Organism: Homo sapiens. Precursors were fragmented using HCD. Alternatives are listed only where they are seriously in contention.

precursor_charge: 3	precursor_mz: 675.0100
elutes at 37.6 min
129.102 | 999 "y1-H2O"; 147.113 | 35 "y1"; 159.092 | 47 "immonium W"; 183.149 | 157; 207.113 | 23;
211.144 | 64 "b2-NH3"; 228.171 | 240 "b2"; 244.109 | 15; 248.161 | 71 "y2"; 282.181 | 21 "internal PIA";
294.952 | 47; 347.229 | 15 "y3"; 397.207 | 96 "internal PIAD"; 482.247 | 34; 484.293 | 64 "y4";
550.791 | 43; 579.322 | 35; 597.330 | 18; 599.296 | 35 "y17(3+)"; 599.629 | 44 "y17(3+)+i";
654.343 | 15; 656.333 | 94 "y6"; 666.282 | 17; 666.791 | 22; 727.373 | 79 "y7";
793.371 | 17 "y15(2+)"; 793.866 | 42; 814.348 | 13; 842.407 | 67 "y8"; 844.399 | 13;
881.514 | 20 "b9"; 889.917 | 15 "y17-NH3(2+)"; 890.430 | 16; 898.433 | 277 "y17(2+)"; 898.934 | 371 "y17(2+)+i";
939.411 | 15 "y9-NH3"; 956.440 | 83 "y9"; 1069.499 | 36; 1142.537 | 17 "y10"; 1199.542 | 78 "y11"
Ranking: {"VKPIADSLGWNDAGDHVTK": 0.99}
Modifications: none; Error: -4.4 ppm; Cleavages seen: 12 of 18; Protein: Glutamyl aminopeptidase (ENPEP, Q07075); Position in protein: 724-742; Taxon: Homo sapiens; Order not fixed by the main ion series: V1-K2, P3-I4, A5-L8, G14-D15